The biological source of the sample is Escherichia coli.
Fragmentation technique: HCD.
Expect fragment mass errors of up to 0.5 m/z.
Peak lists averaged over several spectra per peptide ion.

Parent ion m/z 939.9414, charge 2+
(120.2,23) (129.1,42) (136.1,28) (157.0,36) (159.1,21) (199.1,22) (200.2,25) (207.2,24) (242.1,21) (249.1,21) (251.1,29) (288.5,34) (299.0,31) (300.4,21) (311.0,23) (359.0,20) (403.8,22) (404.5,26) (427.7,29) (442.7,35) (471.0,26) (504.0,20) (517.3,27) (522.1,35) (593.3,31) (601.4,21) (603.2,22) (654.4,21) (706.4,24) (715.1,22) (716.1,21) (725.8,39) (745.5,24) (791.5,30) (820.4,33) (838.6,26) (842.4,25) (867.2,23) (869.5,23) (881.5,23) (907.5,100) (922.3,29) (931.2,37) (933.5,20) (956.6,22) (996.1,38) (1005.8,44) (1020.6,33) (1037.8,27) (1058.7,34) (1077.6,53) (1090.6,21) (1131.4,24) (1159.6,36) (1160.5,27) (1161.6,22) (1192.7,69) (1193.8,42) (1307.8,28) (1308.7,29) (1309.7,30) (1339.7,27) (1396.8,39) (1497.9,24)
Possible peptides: {"FSFTGFDGISNLSEETK": "99%"}
Formula: C84H123N19O30; Matched intensity: 29%; Source protein: Low-affinity putrescine importer PlaP (plaP, P0AA47); Position in protein: 212-228; Species: Escherichia coli; Stretches of unproven order: F1-T4, S13-K17
Interpreted peaks:
mz,ion
907.5,y8
1192.7,y11
1077.6,y10
1193.8,y11 isotope
129.1,y1-H2O
1396.8,y13
931.2,precursor-H2O^2
820.4,y7
1020.6,y9
593.3,y5
1339.7,y12
207.2,a2
706.4,y6